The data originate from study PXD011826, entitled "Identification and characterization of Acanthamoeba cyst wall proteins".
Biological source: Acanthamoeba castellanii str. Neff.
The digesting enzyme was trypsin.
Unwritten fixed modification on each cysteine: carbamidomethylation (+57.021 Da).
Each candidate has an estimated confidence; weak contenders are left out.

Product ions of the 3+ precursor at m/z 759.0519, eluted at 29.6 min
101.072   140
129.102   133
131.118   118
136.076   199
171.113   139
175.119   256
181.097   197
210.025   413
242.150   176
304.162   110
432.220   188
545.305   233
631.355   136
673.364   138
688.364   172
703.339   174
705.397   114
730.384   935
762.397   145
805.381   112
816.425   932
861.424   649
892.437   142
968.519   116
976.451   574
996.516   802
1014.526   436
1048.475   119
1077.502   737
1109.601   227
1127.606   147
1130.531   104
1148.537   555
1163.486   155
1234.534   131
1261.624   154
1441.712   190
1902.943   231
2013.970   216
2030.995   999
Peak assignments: 175.119 (y1+); 304.162 (y2+); 432.220 (y3+); 545.305 (y4+); 673.364 (y5+); 730.384 (y6+); 861.424 (y7+); 976.451 (y8+); 1077.502 (y9+); 1148.537 (y10+); 1261.624 (y11+); 688.364 (b7+); 816.425 (b8+); 1014.526 (b10+); 1127.606 (b11+); 1130.531 (y10-H2O+); 1441.712 (y13-H2O+); 996.516 (b10-H2O+); 1109.601 (b11-H2O+); 171.113 (AV internal); 242.150 (QL internal); 101.072 (imm(Q)); 136.076 (imm(Y))
Possible sequences:
1. IPSAVGYQPTLATDMGQLQER (99%)
Modifications: none; Chemical formula: C98H159N27O33S; Precursor mass error: +1.1 ppm; Cleavages seen: 13 of 20; Protein: ATP synthase subunit beta (ACA1_367940, L8GXZ0); Protein positions: 345-365